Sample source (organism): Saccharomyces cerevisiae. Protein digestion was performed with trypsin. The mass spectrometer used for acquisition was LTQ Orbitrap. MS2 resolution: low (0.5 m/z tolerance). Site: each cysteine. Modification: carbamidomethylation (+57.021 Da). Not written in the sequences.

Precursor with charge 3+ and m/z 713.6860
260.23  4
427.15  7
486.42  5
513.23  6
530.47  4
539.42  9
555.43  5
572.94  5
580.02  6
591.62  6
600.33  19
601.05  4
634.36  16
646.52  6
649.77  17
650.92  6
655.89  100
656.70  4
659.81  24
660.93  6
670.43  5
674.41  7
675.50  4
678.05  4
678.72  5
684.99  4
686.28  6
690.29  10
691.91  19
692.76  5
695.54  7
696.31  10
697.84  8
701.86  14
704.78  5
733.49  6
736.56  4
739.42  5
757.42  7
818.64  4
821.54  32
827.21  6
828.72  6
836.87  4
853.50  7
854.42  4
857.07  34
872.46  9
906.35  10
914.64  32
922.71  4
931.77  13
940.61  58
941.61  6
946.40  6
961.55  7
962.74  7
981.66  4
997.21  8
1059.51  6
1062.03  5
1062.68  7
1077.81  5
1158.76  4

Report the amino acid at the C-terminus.
Lysine, K.

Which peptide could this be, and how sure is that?
RADEENCAIVLEAIAEHAK (confidence 0.95)

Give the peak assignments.
b9²⁺ at 530.47, y5 at 555.43, y18-H2O³⁺ at 655.89, b12-H2O²⁺ at 691.91, b13²⁺ at 736.56, y7 at 739.42, b8 at 946.40, b17²⁺ at 961.55, y9 at 981.66, b18²⁺ at 997.21, b9 at 1059.51

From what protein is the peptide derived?
Uncharacterized protein YDR391C (YDR391C, Q04170), residues 163 to 181.

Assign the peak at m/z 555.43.
The annotation at m/z 555.43 is y5, which stands for the last 5 residues (AEHAK), charge 1+.

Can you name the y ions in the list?
y5, y7 and y9.

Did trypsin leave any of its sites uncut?
Uncut after R1; total 1.